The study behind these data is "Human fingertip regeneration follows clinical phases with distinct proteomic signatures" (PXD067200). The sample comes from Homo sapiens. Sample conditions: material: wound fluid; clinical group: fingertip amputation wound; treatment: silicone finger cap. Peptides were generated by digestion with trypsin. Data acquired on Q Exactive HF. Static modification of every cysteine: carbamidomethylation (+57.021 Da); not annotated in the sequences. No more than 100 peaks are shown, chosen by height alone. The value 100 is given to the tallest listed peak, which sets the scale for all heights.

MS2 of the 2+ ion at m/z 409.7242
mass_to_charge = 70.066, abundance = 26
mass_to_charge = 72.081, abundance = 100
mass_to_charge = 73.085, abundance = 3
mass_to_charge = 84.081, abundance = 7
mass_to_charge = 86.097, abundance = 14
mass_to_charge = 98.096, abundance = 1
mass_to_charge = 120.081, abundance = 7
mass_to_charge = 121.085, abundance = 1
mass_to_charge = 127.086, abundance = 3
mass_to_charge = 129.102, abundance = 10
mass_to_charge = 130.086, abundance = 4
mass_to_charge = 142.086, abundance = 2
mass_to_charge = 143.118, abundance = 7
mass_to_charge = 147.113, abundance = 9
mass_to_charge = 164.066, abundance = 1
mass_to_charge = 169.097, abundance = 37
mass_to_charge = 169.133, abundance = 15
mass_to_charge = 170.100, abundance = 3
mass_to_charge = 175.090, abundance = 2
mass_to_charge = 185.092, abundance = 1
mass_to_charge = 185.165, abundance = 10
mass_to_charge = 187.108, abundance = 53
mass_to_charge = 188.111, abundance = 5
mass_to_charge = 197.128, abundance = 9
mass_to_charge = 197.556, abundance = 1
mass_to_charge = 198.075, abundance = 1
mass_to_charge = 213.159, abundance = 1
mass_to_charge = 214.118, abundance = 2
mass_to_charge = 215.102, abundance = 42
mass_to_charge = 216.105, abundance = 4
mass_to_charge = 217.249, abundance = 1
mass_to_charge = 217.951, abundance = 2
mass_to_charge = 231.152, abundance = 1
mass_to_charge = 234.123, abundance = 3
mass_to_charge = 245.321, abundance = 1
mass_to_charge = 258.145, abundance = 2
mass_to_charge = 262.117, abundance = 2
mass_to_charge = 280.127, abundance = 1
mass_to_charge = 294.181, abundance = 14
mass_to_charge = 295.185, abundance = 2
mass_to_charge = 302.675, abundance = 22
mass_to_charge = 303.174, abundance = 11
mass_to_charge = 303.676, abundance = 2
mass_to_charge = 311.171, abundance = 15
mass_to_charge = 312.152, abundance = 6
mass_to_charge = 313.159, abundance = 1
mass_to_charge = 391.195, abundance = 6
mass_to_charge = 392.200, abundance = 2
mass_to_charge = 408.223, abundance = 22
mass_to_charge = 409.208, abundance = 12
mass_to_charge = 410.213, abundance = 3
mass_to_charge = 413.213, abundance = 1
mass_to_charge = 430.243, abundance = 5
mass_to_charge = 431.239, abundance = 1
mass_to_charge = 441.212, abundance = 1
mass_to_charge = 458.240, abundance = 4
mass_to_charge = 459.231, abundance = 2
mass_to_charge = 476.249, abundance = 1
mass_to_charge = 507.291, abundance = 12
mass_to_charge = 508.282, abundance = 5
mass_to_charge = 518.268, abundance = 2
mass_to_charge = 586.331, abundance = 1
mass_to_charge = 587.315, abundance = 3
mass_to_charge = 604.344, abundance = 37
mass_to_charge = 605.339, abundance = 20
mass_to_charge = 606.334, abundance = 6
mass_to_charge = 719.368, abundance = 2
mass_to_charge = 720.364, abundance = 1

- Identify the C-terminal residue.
  K = lysine.

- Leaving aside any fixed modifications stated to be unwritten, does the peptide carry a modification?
  No modification to report.

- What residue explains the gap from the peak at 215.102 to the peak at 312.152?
  The gap equals 97.050 and corresponds to proline (P), which has a residue mass of 97.053.

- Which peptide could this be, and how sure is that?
  VDPVNFK
Match confidence: confident, 98%
Lower-ranked matches: nothing close

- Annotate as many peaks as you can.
  70.066,imm P
72.081,imm V
73.085,imm V 13C
84.081,imm K-NH3
120.081,imm F
121.085,imm F 13C
129.102,y1-H2O
130.086,y1-NH3
147.113,y1
169.133,internal PV-CO
187.108,a2
188.111,a2 13C
197.128,internal PV
214.118,internal VN
215.102,b2
216.105,b2 13C
234.123,internal NF-CO
262.117,internal NF
294.181,y2
295.185,y2 13C
302.675,y5++
303.174,y5++ 13C
303.676,y5++ 13C2
311.171,internal PVN
312.152,b3
391.195,y3-NH3
392.200,y3-NH3 13C
458.240,internal PVNF
507.291,y4
587.315,y5-NH3
604.344,y5
719.368,y6